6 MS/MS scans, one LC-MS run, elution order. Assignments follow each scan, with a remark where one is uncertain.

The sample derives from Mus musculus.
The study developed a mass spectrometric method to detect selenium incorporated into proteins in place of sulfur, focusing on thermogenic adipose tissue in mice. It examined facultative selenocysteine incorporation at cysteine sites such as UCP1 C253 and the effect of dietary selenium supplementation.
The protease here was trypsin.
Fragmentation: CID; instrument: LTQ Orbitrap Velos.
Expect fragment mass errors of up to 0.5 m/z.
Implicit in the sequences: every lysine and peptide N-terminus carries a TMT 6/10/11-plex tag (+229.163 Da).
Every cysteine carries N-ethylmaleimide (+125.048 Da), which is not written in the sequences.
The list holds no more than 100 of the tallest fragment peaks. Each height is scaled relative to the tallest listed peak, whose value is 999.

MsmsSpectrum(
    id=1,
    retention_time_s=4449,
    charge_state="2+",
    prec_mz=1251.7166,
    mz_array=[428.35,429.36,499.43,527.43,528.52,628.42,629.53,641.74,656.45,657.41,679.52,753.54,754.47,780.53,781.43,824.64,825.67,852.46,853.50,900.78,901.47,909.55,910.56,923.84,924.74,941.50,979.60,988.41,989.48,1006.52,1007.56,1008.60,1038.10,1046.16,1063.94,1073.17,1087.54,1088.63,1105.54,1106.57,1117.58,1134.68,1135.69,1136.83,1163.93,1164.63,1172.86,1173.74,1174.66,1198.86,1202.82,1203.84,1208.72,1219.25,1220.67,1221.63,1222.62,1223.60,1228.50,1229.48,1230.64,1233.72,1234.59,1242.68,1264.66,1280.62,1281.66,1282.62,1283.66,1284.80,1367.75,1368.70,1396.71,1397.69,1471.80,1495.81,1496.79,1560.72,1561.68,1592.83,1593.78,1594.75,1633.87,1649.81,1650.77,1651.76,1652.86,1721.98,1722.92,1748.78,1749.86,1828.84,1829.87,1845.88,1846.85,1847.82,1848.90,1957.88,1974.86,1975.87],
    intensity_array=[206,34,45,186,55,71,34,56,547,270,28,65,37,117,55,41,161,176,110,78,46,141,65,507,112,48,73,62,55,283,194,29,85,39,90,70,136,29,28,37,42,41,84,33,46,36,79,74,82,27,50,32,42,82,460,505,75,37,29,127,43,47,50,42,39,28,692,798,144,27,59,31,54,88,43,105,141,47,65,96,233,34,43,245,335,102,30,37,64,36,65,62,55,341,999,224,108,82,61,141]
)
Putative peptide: VVVEPVGPVDFQ(+0.98)PETFRK
Match confidence: 0.60
Not ruled out: VVVEPVGPVDFQPETFRK via the M+1 peak [0.30]
Protein's organism: Mus musculus
Observed mass: 2501.419 Da
Annotated peaks for the first candidate: 428.35 b2, 429.36 b2 M+1, 499.43 a3, 527.43 b3, 528.52 b3 M+1, 628.42 a4, 656.45 b4, 657.41 b4 M+1, 679.52 y3, 753.54 b5, 754.47 b5 M+1, 780.53 y4, 781.43 y4 M+1, 852.46 b6, 853.50 b6 M+1, 909.55 b7 or y5, 923.84 y14 2+, 1006.52 y6 or b8, 1038.10 y16 2+, 1063.94 b17 2+, 1087.54 y17 2+ or b9-H2O, 1105.54 b9, 1117.58 y7-H2O, 1135.69 y7, 1136.83 y7 M+1, 1220.67 b10, 1242.68 parent-H2O 2+, 1264.66 y8-H2O, 1282.62 y8, 1283.66 y8 M+1, 1367.75 b11, 1368.70 b11 M+1, 1397.69 y9, 1496.79 b12 or y10, 1593.78 y11 or b13, 1633.87 y12-NH3, 1650.77 y12, 1651.76 y12 M+1, 1722.92 b14, 1749.86 y13, 1828.84 y14-H2O, 1846.85 y14, 1847.82 y14 M+1, 1957.88 y15-H2O, 1975.87 y15

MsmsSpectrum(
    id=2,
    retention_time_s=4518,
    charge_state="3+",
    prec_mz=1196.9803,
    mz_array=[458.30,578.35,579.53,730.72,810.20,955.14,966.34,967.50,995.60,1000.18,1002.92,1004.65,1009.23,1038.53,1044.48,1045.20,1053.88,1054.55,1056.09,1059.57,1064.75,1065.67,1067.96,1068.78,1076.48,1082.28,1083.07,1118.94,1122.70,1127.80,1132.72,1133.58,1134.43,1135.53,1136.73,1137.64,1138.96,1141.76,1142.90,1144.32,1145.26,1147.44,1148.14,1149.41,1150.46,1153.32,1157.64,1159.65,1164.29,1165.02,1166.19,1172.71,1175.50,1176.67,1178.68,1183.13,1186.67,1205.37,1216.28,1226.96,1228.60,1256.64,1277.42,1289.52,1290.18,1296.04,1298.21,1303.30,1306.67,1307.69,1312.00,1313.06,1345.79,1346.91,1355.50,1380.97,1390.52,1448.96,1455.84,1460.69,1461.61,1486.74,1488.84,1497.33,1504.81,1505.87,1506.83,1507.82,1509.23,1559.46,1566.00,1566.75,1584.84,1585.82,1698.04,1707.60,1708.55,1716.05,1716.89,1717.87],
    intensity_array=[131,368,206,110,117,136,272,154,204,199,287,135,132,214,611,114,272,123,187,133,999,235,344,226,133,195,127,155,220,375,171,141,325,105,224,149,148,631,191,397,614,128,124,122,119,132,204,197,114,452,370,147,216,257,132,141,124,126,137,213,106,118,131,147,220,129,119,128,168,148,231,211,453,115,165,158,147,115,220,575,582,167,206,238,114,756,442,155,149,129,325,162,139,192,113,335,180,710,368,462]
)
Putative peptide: IDASKNEEDEGKMFIGGLSWDTTK via the M+1 peak
Match confidence: 0.99
Cleavages seen: 13 of 23
Protein's organism: Mus musculus
Observed mass: 3587.919 Da (M+1 peak)
Annotated peaks: 458.30 b2, 578.35 y3, 966.34 y6, 967.50 y6 M+1, 1000.18 y14 2+, 1044.48 y22 3+, 1064.75 y15 2+, 1067.96 b13 2+, 1132.72 b14-H2O 2+, 1136.73 y8, 1137.64 y8 M+1, 1141.76 b14 2+, 1186.67 y17 2+, 1226.96 b16 2+, 1306.67 y10, 1307.69 y10 M+1, 1312.00 b18 2+, 1345.79 b8, 1346.91 b8 M+1, 1355.50 b19 2+, 1460.69 b9, 1461.61 b9 M+1, 1486.74 y20 2+, 1505.87 b21 2+, 1566.00 y22 2+, 1584.84 y12

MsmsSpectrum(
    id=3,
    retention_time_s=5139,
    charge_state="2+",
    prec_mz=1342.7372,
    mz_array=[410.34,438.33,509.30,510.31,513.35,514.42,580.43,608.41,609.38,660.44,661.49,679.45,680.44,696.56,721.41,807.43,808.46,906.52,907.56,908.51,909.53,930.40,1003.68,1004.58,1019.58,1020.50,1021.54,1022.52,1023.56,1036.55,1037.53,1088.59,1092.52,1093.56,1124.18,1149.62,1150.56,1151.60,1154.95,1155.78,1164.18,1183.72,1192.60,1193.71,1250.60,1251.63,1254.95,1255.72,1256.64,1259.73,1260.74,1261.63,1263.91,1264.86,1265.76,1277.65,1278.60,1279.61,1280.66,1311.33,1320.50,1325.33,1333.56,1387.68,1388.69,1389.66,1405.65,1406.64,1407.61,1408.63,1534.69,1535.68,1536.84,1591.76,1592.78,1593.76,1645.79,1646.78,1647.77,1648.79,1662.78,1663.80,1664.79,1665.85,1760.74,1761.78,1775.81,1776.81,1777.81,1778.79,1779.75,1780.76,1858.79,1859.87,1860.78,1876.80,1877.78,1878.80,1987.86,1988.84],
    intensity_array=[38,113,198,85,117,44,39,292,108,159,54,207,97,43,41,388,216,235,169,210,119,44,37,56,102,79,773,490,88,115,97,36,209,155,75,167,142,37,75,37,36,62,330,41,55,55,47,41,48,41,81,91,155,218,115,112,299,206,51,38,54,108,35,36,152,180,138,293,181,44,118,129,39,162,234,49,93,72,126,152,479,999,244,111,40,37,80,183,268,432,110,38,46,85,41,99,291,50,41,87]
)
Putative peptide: AHAVAQ(+0.98)VDAWQQLQTFFHK
Match confidence: 0.55
Not ruled out: AHAVAQVDAWQQLQTFFHK via the M+1 peak [0.30]
Protein's organism: Mus musculus
Observed mass: 2683.460 Da
Annotated peaks for the first candidate: 410.34 a2, 438.33 b2, 509.30 b3, 510.31 b3 M+1, 513.35 y2, 514.42 y2 M+1, 580.43 a4, 608.41 b4, 609.38 b4 M+1, 660.44 y3, 679.45 b5, 680.44 b5 M+1, 807.43 y4, 908.51 y5, 909.53 y5 M+1, 1003.68 y14 2+, 1004.58 b8-H2O, 1019.58 y6-NH3, 1020.50 y6-NH3 M+1, 1036.55 y6, 1088.59 y16 2+, 1124.18 y17 2+, 1149.62 y7, 1150.56 y7 M+1, 1192.60 y18 2+, 1259.73 y8-H2O, 1260.74 y8-NH3, 1261.63 b10-H2O, 1277.65 y8, 1387.68 y9-H2O, 1388.69 y9-NH3, 1389.66 b11-H2O, 1405.65 y9, 1535.68 b12, 1536.84 b12 M+1, 1591.76 y10, 1645.79 y11-NH3, 1646.78 y11-NH3 M+1, 1648.79 b13, 1662.78 y11, 1760.74 y12-NH3, 1761.78 y12-NH3 M+1, 1776.81 b14, 1777.81 y12, 1859.87 b15-H2O or y13-NH3, 1876.80 y13, 1877.78 b15, 1878.80 b15 M+1, 1987.86 y14-H2O

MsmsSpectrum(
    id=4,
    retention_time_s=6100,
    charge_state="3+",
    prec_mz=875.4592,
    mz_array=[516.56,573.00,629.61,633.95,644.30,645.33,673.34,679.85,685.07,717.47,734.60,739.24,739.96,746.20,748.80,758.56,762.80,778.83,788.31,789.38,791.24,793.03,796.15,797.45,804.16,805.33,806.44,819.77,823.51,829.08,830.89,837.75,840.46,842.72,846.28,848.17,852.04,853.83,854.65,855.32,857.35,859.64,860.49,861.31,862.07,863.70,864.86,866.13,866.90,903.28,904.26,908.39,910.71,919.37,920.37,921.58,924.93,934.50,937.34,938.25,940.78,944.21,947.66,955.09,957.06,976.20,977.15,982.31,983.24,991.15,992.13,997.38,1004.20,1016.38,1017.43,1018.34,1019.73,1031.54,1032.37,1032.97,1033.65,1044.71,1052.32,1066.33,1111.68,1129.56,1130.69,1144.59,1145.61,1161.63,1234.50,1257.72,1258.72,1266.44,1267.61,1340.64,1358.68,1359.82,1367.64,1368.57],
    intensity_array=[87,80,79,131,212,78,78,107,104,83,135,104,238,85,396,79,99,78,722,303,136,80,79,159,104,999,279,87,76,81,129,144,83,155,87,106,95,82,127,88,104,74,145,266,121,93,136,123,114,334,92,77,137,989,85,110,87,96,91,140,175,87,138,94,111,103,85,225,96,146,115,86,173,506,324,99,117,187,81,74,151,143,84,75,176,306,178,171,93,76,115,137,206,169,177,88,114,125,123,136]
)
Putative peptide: AAATFNPELITHILDGSPENT(+27.99)R
Match confidence: 0.80
Observed mass: 2623.356 Da
Annotated peaks: 633.95 y11 2+, 644.30 y5, 645.33 y5 M+1, 673.34 b5-H2O, 679.85 b11 2+, 748.80 b12 2+, 788.31 y7, 789.38 y7 M+1, 796.15 b13-H2O 2+, 797.45 y14 2+, 805.33 b6 or b13 2+, 903.28 y8, 904.26 y8 M+1, 919.37 b15 2+, 947.66 b16 2+, 991.15 b17 2+, 1016.38 y9, 1017.43 y9 M+1, 1031.54 b8, 1032.37 b8 M+1, 1129.56 y10, 1130.69 y10 M+1, 1144.59 b9, 1145.61 b9 M+1, 1257.72 b10, 1358.68 b11, 1367.64 y12

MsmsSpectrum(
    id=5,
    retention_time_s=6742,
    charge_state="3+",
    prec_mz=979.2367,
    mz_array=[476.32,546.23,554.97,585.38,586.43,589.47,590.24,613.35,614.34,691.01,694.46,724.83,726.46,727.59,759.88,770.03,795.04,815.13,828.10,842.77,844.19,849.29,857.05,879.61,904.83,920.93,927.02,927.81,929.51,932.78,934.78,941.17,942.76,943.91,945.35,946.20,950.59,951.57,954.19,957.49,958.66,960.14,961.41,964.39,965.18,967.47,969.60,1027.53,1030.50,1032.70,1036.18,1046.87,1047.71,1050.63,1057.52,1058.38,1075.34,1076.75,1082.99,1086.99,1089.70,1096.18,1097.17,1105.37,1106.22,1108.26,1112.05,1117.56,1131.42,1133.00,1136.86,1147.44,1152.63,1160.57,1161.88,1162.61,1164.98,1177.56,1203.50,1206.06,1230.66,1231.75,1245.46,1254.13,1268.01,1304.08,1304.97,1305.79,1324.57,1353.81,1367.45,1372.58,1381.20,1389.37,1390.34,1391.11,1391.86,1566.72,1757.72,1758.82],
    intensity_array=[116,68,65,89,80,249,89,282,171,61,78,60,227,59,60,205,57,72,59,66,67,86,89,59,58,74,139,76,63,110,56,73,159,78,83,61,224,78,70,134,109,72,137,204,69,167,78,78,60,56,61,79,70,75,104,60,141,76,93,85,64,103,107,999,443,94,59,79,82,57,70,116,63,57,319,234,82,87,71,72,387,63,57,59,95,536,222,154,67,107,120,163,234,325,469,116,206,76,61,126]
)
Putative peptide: VFHLPTTTFIGGQEPALPLREIIR via the M+1 peak
Match confidence: 0.98
Cleavages seen: 7 of 23
Protein's organism: Mus musculus
Observed mass: 2934.688 Da (M+1 peak)
Annotated peaks: 476.32 b2, 585.38 a3, 589.47 y10 2+, 613.35 b3, 726.46 b4, 727.59 b4 M+1, 1096.18 y20-H2O 2+, 1105.37 y20 2+, 1161.88 y21 2+, 1177.56 y10, 1230.66 y22 2+, 1268.01 b21 2+, 1304.08 y23 2+, 1381.20 b23 2+

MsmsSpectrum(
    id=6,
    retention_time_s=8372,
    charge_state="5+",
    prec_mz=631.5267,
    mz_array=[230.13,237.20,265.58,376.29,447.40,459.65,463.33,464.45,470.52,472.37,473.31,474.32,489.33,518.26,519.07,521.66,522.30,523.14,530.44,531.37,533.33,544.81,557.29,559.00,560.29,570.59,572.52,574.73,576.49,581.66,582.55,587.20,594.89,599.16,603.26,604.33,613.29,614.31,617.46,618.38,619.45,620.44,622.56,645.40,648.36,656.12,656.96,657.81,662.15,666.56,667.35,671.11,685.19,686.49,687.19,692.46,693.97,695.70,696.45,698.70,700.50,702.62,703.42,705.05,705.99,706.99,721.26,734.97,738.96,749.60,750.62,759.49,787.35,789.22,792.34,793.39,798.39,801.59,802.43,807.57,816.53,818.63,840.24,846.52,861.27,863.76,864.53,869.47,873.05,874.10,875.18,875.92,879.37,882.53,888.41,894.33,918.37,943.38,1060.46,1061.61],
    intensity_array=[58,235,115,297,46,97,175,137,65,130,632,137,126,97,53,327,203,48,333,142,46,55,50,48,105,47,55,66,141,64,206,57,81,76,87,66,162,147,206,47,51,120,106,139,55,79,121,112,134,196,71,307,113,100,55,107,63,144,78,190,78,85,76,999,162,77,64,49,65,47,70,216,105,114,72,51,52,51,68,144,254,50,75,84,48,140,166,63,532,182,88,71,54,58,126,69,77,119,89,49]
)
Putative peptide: CELSSSVQTDINLPYLTMDASGPK via the M+1 peak
Match confidence: 0.99
Cleavages seen: 11 of 23
Protein's organism: Mus musculus
Observed mass: 3152.597 Da (M+1 peak)
Annotated peaks: 237.20 y2 2+, 376.29 y1, 473.31 y2, 474.32 y2 M+1, 530.44 y3, 531.37 y3 M+1, 587.20 b2, 617.46 y4, 618.38 y4 M+1, 700.50 b3, 705.05 y11 2+, 787.35 b4, 807.57 b12-H2O 2+, 816.53 b12 2+, 818.63 y13 2+, 873.05 b13 2+, 943.38 b6-H2O, 1060.46 b7, 1061.61 b7 M+1